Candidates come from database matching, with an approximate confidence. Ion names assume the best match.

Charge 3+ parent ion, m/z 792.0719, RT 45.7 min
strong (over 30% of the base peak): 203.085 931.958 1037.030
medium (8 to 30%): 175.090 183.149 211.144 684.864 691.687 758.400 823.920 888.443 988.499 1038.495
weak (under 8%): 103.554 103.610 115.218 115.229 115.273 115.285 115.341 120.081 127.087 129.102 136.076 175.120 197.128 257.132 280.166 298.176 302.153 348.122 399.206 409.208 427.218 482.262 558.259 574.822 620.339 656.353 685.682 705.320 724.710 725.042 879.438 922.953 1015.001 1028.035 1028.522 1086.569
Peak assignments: y(1) 175.120; y(6) 620.339; y(11) 2+ 574.822; y(12) 2+ 656.353; y(13) 2+ 684.864; y(14) 2+ 758.400; y(15) 2+ 823.920; y(16) 2+ 888.443; y(17) 2+ 931.958; y(18) 2+ 988.499; y(19) 2+ 1037.030; y(19) 3+ 691.687; y(20) 2+ 1086.569; y(20) 3+ 724.710; b(2) 203.085; b(3) 302.153; b(4) 399.206; b(19) 2+ 1028.522; y(16)-H2O 2+ 879.438; y(17)-H2O 2+ 922.953; a(2) 175.090; PL-CO internal 183.149; VP internal 197.128; PL internal 211.144; PLS-H2O internal 280.166; PLS internal 298.176; SEM internal 348.122; PLSE internal 427.218; PLSEM internal 558.259; imm. F 120.081; imm. Y 136.076; y(20) 3+ 13C 725.042
Potential peptides: {"AMVPLSEMFGYSTAIRTLSSGR": 0.99}
Chemical formula: C103H168N28O32S2
Mass error: +5.0 ppm
Explained intensity: 89%
Bonds covered: 13 of 21
Protein: Elongation factor G (fusA, B2UMU2)
Protein's organism: Akkermansia muciniphila
Stretches of unproven order: A1-M2, S12-R16, T17-S19, S20-G21

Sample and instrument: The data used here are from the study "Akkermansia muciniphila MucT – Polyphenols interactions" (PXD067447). The origin of the sample is Akkermansia muciniphila ATCC BAA-835. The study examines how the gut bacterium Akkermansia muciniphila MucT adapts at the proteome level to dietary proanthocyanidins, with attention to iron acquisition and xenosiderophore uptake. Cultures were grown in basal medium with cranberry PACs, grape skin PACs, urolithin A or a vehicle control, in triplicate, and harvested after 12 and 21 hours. Enzyme used for proteolysis: trypsin. Instrument and fragmentation method: Orbitrap Exploris 480, HCD.